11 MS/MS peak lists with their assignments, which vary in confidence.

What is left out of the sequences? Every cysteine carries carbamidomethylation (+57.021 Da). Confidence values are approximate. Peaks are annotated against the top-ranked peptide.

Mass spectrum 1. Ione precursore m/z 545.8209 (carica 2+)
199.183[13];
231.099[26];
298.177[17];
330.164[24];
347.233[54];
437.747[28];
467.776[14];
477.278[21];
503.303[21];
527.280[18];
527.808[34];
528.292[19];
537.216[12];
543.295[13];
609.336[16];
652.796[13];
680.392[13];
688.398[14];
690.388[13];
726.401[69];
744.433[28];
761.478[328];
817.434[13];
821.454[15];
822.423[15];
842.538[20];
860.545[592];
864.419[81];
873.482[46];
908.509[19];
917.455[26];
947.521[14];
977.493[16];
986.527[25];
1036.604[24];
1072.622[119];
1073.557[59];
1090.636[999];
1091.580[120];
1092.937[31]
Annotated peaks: 347.233 (y(3)) | 761.478 (y(6)) | 860.545 (y(7)) | 231.099 (b(2)) | 330.164 (b(3)) | 842.538 (y(7)-H2O) | 527.280 (b(4)-NH3) | 726.401 (b(6)-H2O) | 1090.636 (parent)
Shortlist: {"TEVK[+86.0368]TVTVK": "30%"}

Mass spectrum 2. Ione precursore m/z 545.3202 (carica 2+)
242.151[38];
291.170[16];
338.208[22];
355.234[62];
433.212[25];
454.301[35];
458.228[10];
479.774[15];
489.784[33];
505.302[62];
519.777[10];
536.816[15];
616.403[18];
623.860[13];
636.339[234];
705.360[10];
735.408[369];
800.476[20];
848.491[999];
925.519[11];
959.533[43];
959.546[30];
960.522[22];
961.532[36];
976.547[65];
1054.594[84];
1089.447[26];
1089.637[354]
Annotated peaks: 291.170 (y(3)) | 505.302 (y(4)) | 636.339 (y(5)) | 735.408 (y(6)) | 848.491 (y(7)) | 976.547 (y(8)) | 242.151 (b(2)) | 355.234 (b(3)) | 454.301 (b(4)) | 959.533 (y(8)-NH3) | 479.774 (y(8)-H2O(2+)) | 338.208 (b(3)-NH3) | 925.519 (b(8)-H2O) | 536.816 (parent-NH3(2+)) | 1089.637 (parent) | 433.212 (int. MK[+86.0368]S)
Shortlist: {"LQLVMK[+86.0368]SGK": "85%"}
Cleavages seen: 6 of 8
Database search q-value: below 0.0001

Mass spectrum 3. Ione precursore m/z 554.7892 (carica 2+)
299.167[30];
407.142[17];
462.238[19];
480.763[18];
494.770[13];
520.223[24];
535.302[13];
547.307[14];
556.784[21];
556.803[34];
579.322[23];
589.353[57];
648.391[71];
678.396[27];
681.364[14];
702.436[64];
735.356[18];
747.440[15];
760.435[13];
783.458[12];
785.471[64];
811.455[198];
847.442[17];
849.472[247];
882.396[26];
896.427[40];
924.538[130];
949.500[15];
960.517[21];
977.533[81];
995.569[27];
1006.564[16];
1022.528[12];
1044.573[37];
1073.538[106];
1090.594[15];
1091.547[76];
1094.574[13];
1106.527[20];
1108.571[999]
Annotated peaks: 589.353 (y(4)) | 702.436 (y(5)) | 849.472 (y(6)) | 977.533 (y(7)) | 407.142 (b(3)) | 520.223 (b(4)) | 847.442 (b(6)) | 785.471 (y(6)-CH4SO) | 960.517 (y(7)-NH3) | 1108.571 (parent)
Shortlist: {"MQM[+15.9949]LK[+86.0368]LDK": "85%"}
Cleavages seen: 5 of 7
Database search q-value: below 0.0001

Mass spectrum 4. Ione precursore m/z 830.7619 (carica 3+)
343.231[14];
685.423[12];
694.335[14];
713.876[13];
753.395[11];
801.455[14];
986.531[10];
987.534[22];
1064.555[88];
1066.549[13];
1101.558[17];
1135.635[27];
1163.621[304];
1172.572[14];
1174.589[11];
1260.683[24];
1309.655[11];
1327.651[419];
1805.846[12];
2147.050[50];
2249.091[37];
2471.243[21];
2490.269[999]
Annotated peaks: 343.231 (y(3)) | 685.423 (y(5)) | 986.531 (y(7)) | 1101.558 (y(8)) | 1327.651 (y(10)) | 2249.091 (y(18)) | 1064.555 (b(9)) | 1163.621 (b(10)) | 1260.683 (b(11)) | 1805.846 (b(15)) | 1172.572 (b(19)(2+)) | 1309.655 (y(10)-H2O) | 1135.635 (a(10)) | 2490.269 (parent) | 694.335 (int. PHLMSQ)
Shortlist: {"IKPHLMSQEVPEDWDK[+86.0368]QPVK": "40%"}

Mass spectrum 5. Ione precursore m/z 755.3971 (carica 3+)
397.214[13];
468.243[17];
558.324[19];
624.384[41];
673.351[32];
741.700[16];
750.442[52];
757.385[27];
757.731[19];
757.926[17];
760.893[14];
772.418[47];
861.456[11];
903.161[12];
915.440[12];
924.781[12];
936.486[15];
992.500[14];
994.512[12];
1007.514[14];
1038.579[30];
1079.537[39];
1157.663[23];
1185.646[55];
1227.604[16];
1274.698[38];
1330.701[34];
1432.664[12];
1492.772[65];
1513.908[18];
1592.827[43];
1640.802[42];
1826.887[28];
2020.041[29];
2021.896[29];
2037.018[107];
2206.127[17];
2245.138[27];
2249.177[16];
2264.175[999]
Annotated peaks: 558.324 (y(4)) | 673.351 (y(5)) | 772.418 (y(6)) | 468.243 (y(7)(2+)) | 992.500 (y(8)) | 1079.537 (y(9)) | 1640.802 (y(14)) | 1826.887 (y(15)) | 2037.018 (y(17)) | 624.384 (b(5)) | 1038.579 (b(9)) | 1185.646 (b(10)) | 1492.772 (b(13)) | 2264.175 (parent)
Shortlist: {"VKPIWPIGM[+15.9949]FSGYVDNPK[+72.0211]K": "85%"}
Cleavages seen: 10 of 18
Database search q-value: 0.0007

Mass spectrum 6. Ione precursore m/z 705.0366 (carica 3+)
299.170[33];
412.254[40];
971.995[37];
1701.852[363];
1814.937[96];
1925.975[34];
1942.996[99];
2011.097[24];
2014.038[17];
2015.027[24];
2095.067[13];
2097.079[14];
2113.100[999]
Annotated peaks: 1701.852 (y(13)) | 1814.937 (y(14)) | 1942.996 (y(15)) | 971.995 (y(15)(2+)) | 2014.038 (y(16)) | 299.170 (b(3)) | 412.254 (b(4)) | 1925.975 (y(15)-NH3) | 2113.100 (parent) | 2015.027 (y(16) M+1)
Shortlist: {"VAQLPLK[+86.0368]TCHLEDFLDK": "35%"}

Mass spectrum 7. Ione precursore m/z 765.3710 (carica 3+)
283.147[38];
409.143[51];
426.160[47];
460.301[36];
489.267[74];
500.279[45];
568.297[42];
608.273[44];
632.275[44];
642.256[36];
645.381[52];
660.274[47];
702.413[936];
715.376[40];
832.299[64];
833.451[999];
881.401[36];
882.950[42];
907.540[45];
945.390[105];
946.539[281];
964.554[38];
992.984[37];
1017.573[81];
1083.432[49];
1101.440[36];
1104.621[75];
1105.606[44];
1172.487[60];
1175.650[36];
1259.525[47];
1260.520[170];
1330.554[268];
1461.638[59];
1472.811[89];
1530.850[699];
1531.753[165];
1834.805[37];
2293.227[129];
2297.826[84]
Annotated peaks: 645.381 (y(5)) | 702.413 (y(6)) | 833.451 (y(7)) | 946.539 (y(8)) | 1017.573 (y(9)) | 1104.621 (y(10)) | 1175.650 (y(11)) | 426.160 (b(3)) | 660.274 (b(5)) | 832.299 (b(7)) | 945.390 (b(8)) | 1461.638 (b(14)) | 1834.805 (b(18)) | 882.950 (y(17)-NH3(2+)) | 642.256 (b(5)-H2O) | 1101.440 (b(10)-H2O) | 1172.487 (b(11)-H2O) | 1259.525 (b(12)-H2O) | 1330.554 (b(13)-H2O) | 283.147 (a(2))
Shortlist: {"YFDSFGDLSSASAIMGNAK[+86.0368]VK": "90%"}
Cleavages seen: 12 of 20
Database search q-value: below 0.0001

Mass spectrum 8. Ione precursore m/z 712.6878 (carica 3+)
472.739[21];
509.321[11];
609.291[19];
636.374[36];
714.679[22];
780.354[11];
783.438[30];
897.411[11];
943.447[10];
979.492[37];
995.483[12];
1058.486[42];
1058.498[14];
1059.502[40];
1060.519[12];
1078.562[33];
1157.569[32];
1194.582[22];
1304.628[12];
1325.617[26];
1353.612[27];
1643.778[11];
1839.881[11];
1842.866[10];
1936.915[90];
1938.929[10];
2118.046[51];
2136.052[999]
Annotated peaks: 636.374 (y(4)) | 783.438 (y(5)) | 1058.498 (y(7)) | 1157.569 (y(8)) | 1304.628 (y(9)) | 1839.881 (y(14)) | 1936.915 (y(15)) | 979.492 (b(9)) | 1078.562 (b(10)) | 1353.612 (b(12)) | 1842.866 (b(15)) | 995.483 (b(16)(2+)) | 1325.617 (a(12)) | 2136.052 (parent)
Shortlist: {"AKPPPPDEFVDCFQK[+86.0368]FK": "85%"}
Cleavages seen: 9 of 16
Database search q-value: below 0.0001

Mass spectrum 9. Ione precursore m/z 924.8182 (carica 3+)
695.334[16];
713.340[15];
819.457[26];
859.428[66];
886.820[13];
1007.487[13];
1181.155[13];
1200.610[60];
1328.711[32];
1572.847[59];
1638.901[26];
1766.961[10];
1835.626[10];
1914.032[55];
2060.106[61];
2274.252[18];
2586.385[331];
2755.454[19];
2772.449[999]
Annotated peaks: 859.428 (y(8)) | 1200.610 (y(11)) | 1328.711 (y(12)) | 819.457 (y(15)(2+)) | 2060.106 (y(18)) | 2274.252 (y(19)) | 1181.155 (y(20)(2+)) | 2586.385 (y(22)) | 713.340 (b(6)) | 1007.487 (b(8)) | 1572.847 (b(13)) | 1914.032 (b(16)) | 695.334 (b(6)-H2O) | 2772.449 (parent)
Shortlist: {"DAPQSK[+86.0368]FFQPVLKPMLPPDAFQGK": "40%"}

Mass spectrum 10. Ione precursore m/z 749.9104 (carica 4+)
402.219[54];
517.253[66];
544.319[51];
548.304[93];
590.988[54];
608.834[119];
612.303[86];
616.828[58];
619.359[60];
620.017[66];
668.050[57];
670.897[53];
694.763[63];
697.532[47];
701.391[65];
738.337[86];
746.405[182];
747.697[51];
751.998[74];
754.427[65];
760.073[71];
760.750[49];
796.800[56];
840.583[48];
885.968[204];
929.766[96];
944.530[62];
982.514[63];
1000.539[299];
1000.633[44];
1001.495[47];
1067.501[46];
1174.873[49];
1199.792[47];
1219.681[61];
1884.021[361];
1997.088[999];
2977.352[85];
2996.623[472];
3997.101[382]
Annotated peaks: 701.391 (y(6)) | 1000.539 (y(9)) | 885.968 (b(15)(2+)) | 590.988 (b(15)(3+)) | 1884.021 (b(16)) | 1997.088 (b(17)) | 982.514 (y(9)-H2O) | 548.304 (y(10)-H2O(2+)) | 2996.623 (parent)
Shortlist: {"KPLPDHVSIVEPK[+86.0368]DEILPTTPISEQK": "20%", "K[+86.0368]PLPDHVSIVEPKDEILPTTPISEQK": "15%"}

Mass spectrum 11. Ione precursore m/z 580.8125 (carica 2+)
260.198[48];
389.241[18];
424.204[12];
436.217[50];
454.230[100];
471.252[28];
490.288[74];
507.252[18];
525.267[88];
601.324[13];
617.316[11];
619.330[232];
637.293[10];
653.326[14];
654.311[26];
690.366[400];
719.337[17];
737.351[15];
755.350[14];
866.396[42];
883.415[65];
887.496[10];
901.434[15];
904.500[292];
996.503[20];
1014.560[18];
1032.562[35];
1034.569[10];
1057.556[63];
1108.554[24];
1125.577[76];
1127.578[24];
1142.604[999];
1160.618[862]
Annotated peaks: 260.198 (y(2)) | 389.241 (y(3)) | 490.288 (y(4)) | 619.330 (y(5)) | 690.366 (y(6)) | 904.500 (y(7)) | 1032.562 (y(8)) | 471.252 (b(3)) | 901.434 (b(7)) | 601.324 (y(5)-H2O) | 1014.560 (y(8)-H2O) | 454.230 (b(3)-NH3) | 525.267 (b(4)-NH3) | 653.326 (b(5)-H2O) | 654.311 (b(5)-NH3) | 755.350 (b(6)-NH3) | 883.415 (b(7)-H2O) | 996.503 (b(8)-H2O) | 1160.618 (parent)
Shortlist: {"QQK[+86.0368]AETELK": "90%"}
Cleavages seen: 7 of 8
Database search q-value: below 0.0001

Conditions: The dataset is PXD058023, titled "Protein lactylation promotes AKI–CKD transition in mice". The sample was obtained from Mus musculus. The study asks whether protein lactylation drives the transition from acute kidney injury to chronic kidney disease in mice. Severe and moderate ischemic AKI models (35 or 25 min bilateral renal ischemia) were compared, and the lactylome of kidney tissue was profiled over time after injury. The protein sample was treated with trypsin for digestion. The spectra were recorded on timsTOF Pro. Charge deconvolution was applied to those fragments whose charge was readable.